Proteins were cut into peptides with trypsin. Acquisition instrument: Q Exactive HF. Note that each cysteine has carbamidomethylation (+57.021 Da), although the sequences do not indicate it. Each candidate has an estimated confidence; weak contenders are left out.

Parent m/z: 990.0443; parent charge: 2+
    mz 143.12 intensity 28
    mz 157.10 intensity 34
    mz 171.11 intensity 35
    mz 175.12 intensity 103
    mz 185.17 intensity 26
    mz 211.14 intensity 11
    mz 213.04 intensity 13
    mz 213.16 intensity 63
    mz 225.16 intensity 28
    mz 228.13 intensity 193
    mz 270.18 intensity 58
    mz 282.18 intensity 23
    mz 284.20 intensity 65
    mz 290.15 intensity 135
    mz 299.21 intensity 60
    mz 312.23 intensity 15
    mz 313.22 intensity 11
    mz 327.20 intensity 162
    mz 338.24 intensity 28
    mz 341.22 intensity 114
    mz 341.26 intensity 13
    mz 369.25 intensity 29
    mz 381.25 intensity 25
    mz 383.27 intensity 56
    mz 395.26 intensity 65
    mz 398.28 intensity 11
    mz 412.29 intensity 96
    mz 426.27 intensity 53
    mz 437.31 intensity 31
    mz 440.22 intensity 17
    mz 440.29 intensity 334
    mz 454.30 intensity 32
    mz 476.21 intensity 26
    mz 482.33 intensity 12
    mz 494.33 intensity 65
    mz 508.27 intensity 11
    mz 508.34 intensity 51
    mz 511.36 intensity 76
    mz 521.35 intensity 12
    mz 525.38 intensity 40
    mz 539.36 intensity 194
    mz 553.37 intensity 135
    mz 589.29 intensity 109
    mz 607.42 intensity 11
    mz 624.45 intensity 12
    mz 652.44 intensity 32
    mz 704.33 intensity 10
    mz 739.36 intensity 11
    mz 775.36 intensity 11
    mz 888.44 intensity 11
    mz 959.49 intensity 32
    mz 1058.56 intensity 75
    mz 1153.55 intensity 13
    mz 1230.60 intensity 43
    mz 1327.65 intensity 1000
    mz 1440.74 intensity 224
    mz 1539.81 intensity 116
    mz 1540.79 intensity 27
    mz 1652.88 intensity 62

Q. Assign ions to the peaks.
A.
- y1 +R, 175.12
- y2 +D, 290.15
- y4 +AD, 476.21
- y5 +I, 589.29
- y6 +D, 704.33
- y7 +A, 775.36
- y8 +L, 888.44
- y10 +VA, 1058.56
- y12 +GD, 1230.60
- y13 +P, 1327.65
- y14 +I, 1440.74
- y15 +V, 1539.81
- y16 +L, 1652.88
- b2 +GV, 157.10
- b3 +A, 228.13
- b4 +V, 327.20
- b5 +L, 440.29
- b6 +V, 539.36
- b7 +I, 652.44
- b6-H2O, 521.35
- a4, 299.21
- a5, 412.29
- a6, 511.36
- int. VA-CO, 143.12
- int. VA, 171.11
- int. VL-CO, 185.17
- int. IP, 211.14
- int. VL, 213.16
- int. VAV, 270.18
- int. AVL, 284.20
- int. VLV, 312.23
- int. VAVL, 383.27

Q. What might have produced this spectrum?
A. GVAVLVIPGDVALADIADDR
How sure: very strong

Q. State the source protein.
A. Pyruvate dehydrogenase [ubiquinone] (poxB, A0A4Y4B5I4, Microbacterium maritypicum), residues 152 to 171.

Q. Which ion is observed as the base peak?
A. Ion y13 is the peak at m/z 1327.65: the last 13 residues (PGDVALADIADDR), charge 1+.